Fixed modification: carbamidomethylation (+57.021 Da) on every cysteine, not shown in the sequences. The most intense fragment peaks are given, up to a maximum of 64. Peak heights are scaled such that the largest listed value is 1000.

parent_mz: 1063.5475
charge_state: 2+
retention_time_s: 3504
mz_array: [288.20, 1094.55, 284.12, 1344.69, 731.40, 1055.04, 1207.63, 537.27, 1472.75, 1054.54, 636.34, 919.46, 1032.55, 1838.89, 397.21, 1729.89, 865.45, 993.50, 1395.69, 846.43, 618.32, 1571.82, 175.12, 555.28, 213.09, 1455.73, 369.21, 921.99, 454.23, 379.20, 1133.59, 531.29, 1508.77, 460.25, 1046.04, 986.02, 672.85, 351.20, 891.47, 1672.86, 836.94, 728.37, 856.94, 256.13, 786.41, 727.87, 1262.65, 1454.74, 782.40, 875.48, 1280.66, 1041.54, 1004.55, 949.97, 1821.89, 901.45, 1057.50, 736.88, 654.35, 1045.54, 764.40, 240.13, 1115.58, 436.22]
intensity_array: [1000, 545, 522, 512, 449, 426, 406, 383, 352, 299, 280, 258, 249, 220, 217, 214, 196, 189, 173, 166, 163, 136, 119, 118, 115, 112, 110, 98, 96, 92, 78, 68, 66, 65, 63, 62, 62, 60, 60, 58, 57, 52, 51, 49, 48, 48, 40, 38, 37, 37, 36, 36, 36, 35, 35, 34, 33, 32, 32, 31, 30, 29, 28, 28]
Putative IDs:
#1 [+26.0157]-EGAIGTVQHLTFDLSAGDLR, 80%
#2 something unlisted, 20%
Measured neutral mass: 2125.080 Da
Assignments: 288.20 y2; 1094.55 y10; 284.12 b3; 1344.69 y12; 731.40 y7; 1055.04 precursor-17^2; 1207.63 y11; 537.27 b6-18; 1472.75 y13; 1054.54 precursor-18^2; 636.34 b7-18; 919.46 b9; 1032.55 b10; 1838.89 b18; 397.21 b4; 1729.89 y16; 865.45 y16^2; 993.50 y9; 1395.69 b13; 846.43 y8; 618.32 y6; 1571.82 y14; 175.12 y1; 555.28 b6; 213.09 b2; 1455.73 y13-17; 369.21 a4; 921.99 y17^2; 454.23 b5; 379.20 b4-18; 1133.59 b11; 531.29 y5; 1508.77 b14; 460.25 y4; 986.02 y19^2; 672.85 y12^2; 891.47 a9; 1672.86 y15; 836.94 y15^2; 728.37 y13-17^2; 256.13 a3; 786.41 y14^2; 727.87 y13-18^2; 1262.65 b12-18; 1454.74 y13-18; 782.40 b8; 1280.66 b12; 1004.55 a10; 901.45 b9-18; 736.88 y13^2; 654.35 b7; 764.40 b8-18; 1115.58 b11-18; 436.22 b5-18

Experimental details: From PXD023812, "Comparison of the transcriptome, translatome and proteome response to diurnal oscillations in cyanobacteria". The material is from Synechocystis sp. PCC 6803 substr. GT-I. The study asks why oscillating transcription under day-night cycles does not translate into oscillating protein levels in cyanobacteria. Synechocystis sp. PCC 6803 was grown in a turbidostat photobioreactor under an artificial sinusoidal day-night light regime and sampled at five diurnal time points in duplicate. The runs are the shotgun proteomics layer of a transcriptome, translatome and proteome comparison. Sample conditions: strain: PCC 6803 substrain GT-I; material: cells; medium: BG-11; setting: turbidostat photobioreactor, artificial day-night light regime, 7% CO2. Protein cleavage by trypsin. Measured on Q Exactive HF (HCD).